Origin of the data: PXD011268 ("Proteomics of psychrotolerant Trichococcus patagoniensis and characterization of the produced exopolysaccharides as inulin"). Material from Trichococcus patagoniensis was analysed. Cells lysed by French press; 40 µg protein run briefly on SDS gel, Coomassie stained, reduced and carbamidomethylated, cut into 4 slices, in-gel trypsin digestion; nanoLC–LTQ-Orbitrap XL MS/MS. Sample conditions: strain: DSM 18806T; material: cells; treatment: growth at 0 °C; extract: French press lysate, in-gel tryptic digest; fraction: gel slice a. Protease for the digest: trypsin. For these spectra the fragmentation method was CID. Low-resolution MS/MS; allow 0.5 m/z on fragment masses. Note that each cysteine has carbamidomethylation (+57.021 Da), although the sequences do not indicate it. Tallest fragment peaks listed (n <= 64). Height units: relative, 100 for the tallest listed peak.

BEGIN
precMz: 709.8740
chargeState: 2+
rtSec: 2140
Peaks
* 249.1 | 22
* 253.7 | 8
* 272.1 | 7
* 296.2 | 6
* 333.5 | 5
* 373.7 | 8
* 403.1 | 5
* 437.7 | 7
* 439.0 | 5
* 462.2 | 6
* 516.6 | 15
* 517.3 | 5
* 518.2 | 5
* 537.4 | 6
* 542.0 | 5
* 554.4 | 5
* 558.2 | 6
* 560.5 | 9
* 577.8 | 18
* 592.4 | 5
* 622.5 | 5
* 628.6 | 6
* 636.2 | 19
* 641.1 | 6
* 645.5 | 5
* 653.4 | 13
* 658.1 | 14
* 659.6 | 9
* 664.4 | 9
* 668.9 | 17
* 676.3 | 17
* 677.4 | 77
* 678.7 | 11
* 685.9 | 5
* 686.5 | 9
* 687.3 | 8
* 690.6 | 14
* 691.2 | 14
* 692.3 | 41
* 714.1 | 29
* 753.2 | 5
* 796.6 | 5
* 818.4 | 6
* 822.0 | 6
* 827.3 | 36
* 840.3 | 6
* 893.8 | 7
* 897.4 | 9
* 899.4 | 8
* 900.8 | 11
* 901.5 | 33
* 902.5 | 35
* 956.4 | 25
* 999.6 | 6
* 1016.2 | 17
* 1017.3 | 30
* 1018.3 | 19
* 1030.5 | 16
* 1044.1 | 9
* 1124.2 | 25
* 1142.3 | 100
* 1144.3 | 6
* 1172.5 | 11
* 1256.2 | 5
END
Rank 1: LYGEELPELVEK (98%)
Modified residues: none
Precursor mass error: -0.4 ppm
Backbone bonds with an ion: 6 of 11
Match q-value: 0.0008
Protein match: DNA polymerase III PolC-type (polC, A0A2T5IK89)
Protein positions: 843-854
Neutral mass: 1417.733 Da
Residues the ladder does not order: G3-E4, P7-L9, V10-K12
Ions assigned:
249.1  a2
653.4  y11(2+)
714.1  y6
827.3  y7
956.4  y8
1044.1  b9
1142.3  y10